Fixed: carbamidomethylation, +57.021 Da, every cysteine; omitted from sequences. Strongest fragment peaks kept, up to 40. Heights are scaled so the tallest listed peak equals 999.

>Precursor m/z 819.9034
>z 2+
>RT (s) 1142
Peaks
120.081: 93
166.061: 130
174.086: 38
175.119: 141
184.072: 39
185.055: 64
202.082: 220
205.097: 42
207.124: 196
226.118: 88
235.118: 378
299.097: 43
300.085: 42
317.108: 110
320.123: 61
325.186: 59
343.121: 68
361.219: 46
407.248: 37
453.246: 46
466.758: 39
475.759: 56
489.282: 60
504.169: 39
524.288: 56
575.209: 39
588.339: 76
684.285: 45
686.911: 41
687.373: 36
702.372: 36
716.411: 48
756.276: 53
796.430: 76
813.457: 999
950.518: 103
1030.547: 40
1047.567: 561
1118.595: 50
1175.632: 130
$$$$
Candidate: NSDFGAPHPQVQSVR
Probability: 0.99
Elemental formula: C70H107N23O23; Calculated monoisotopic mass: 1637.7910 Da; Mass error: +0.8 ppm; Bond coverage: 12 of 14; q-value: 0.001; Source protein: Beta-crystallin B2 (Crybb2, P62696); Measured neutral mass: 1637.792 Da; Stretches of unproven order: N1-S2, S13-V14
Interpreted peaks: 120.081 -> imm. F, 174.086 -> a2, 175.119 -> y1, 184.072 -> b2-H2O, 185.055 -> b2-NH3, 202.082 -> b2, 205.097 -> int(FG), 207.124 -> int(PH-CO), 226.118 -> int(PQ), 235.118 -> int(PH), 299.097 -> b3-H2O, 300.085 -> b3-NH3, 317.108 -> b3, 320.123 -> int(DFG), 325.186 -> int(PQV), 361.219 -> y3, 453.246 -> int(PQVQ), 466.758 -> y8-H2O++, 475.759 -> y8++, 489.282 -> y4, 504.169 -> b5-NH3, 524.288 -> y9++, 575.209 -> b6-NH3, 588.339 -> y5, 716.411 -> y6, 796.430 -> y7-NH3, 813.457 -> y7, 950.518 -> y8, 1030.547 -> y9-NH3, 1047.567 -> y9, 1118.595 -> y10, 1175.632 -> y11

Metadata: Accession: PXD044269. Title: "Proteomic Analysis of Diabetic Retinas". Source organism: Mus musculus. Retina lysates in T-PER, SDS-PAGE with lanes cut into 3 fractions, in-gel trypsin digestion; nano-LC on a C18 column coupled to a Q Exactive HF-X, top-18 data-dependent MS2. Experimental condition: strain: C57BL/6J; material: retina; extract: global proteome (no glycan enrichment). The enzyme used for digestion was trypsin. Fragmentation technique: HCD.